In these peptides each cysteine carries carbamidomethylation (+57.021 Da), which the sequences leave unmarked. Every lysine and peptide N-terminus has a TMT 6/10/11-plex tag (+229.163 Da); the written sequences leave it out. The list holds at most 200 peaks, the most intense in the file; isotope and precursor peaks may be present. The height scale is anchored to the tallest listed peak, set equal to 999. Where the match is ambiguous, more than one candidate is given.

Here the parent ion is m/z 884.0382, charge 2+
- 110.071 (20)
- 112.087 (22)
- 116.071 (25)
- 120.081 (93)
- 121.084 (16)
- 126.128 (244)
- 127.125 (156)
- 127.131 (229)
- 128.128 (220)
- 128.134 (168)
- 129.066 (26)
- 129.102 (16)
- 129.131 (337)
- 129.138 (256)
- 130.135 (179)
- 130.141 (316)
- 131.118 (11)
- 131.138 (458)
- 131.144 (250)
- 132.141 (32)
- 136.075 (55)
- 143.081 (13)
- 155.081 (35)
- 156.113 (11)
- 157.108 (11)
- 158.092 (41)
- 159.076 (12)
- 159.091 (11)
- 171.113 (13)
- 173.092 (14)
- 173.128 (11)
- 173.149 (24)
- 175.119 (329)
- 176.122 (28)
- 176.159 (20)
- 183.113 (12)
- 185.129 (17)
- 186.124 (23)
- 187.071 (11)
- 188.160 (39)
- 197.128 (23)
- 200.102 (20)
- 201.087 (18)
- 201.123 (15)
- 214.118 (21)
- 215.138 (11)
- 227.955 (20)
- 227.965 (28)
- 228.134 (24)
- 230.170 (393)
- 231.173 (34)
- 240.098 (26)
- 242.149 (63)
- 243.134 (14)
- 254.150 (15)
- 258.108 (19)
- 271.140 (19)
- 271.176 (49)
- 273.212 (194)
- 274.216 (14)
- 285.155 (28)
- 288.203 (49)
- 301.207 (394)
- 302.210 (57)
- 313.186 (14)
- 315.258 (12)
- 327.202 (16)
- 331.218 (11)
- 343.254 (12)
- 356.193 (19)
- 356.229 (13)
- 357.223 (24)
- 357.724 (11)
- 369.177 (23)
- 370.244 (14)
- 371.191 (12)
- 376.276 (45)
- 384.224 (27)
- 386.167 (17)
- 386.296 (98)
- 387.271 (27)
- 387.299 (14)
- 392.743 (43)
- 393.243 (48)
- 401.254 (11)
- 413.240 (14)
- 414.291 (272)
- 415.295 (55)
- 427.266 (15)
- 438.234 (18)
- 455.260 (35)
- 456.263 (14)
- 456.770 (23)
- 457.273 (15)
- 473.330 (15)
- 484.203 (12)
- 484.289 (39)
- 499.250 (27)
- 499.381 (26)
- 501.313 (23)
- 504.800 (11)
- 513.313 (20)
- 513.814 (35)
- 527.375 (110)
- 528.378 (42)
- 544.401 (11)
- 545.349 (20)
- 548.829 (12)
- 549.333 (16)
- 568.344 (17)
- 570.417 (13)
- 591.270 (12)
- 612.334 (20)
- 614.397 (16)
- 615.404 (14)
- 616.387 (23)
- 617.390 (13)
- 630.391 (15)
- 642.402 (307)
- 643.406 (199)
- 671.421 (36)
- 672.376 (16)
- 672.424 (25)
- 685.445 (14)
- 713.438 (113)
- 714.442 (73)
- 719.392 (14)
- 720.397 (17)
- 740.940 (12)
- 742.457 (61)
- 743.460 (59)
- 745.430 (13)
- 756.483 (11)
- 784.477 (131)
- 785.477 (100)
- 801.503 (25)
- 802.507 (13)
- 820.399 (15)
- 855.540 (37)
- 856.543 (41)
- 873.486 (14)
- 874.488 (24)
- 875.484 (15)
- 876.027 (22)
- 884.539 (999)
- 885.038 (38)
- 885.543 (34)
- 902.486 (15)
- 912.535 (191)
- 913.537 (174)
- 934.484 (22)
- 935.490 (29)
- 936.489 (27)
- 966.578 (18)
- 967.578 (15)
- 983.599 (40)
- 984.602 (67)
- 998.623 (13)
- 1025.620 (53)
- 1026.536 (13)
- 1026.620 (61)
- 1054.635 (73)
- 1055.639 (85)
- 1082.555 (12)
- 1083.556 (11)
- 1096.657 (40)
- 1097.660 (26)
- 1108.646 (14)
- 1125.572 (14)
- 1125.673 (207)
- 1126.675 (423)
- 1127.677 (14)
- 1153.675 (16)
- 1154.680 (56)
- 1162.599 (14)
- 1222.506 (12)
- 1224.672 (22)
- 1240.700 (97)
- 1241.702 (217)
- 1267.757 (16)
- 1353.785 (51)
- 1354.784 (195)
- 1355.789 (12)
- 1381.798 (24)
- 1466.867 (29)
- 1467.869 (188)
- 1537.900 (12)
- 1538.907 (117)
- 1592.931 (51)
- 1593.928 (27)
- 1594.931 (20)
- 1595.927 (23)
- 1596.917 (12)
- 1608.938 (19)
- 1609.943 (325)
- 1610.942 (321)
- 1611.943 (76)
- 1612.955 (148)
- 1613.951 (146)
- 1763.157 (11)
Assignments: [(112.087, "imm. R-NH3"), (126.128, "reporter ion"), (127.125, "reporter ion"), (127.131, "reporter ion"), (128.128, "reporter ion"), (128.134, "reporter ion"), (129.066, "AG internal"), (129.131, "reporter ion"), (129.138, "reporter ion"), (130.135, "reporter ion"), (130.141, "reporter ion"), (131.138, "reporter ion"), (131.144, "reporter ion"), (132.141, "reporter ion iso1"), (143.081, "AA internal"), (157.108, "y1-H2O+"), (158.092, "y1-NH3+"), (159.076, "DA-CO internal"), (171.113, "GL internal"), (175.119, "y1+"), (176.122, "y1+ iso1"), (185.129, "IA internal"), (186.124, "NV-CO internal"), (187.071, "DA internal"), (200.102, "AQ internal"), (214.118, "NV internal"), (228.134, "LN internal"), (230.170, "whole tag"), (231.173, "whole tag iso1"), (242.149, "QI internal"), (258.108, "DAA internal"), (271.140, "AAQ internal"), (271.176, "y2-NH3+"), (273.212, "a1+"), (274.216, "a1+ iso1"), (285.155, "GLN internal"), (288.203, "y2+"), (301.207, "b1+"), (302.210, "b1+ iso1"), (313.186, "AQI internal"), (327.202, "LNV internal"), (356.193, "AGLN internal"), (370.244, "y3-NH3+"), (371.191, "LDAA internal"), (384.224, "AAQI internal"), (386.167, "DAAQ internal"), (386.296, "a2+"), (387.271, "y3+"), (387.299, "a2+ iso1"), (413.240, "LLDA internal"), (414.291, "b2+"), (415.295, "b2+ iso1"), (484.289, "y4-NH3+"), (499.381, "a3+"), (501.313, "y4+"), (527.375, "b3+"), (528.378, "b3+ iso1"), (612.334, "y12-NH3++"), (614.397, "y5+"), (642.402, "b4+"), (643.406, "b4+ iso1"), (671.421, "y6+"), (672.424, "y6+ iso1"), (685.445, "a5+"), (713.438, "b5+"), (714.442, "b5+ iso1"), (742.457, "y7+"), (743.460, "y7+ iso1"), (756.483, "a6+"), (784.477, "b6+"), (785.477, "b6+ iso1"), (855.540, "y8+"), (884.539, "a7+"), (885.543, "a7+ iso1"), (912.535, "b7+"), (913.537, "b7+ iso1"), (966.578, "y9-NH3+"), (967.578, "y9-NH3+ iso1"), (983.599, "y9+"), (1025.620, "b8+"), (1026.620, "b8+ iso1"), (1054.635, "y10+"), (1055.639, "y10+ iso1"), (1096.657, "b9+"), (1097.660, "b9+ iso1"), (1108.646, "y11-NH3+"), (1125.673, "y11+"), (1153.675, "b10+"), (1240.700, "y12+"), (1353.785, "y13+"), (1466.867, "y14+")]
Best hit: ALLDAAQIAGLNVLR (high)
Elemental formula: C76[13C]4H140N21[15N]O22
Monoisotopic mass: 1766.0617 Da
Share of listed intensity explained: 68%
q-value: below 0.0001
Protein: Hsc70Cb, isoform G (Hsp110, M9MSL3)
Protein positions: 155-169
Taxon: Drosophila melanogaster
Order not shown by the fragments: none

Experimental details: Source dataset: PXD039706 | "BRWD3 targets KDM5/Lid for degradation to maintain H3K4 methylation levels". The sample was obtained from Drosophila melanogaster. The protein sample was treated with trypsin for digestion. The spectra come from Orbitrap Fusion, and fragmentation was by HCD.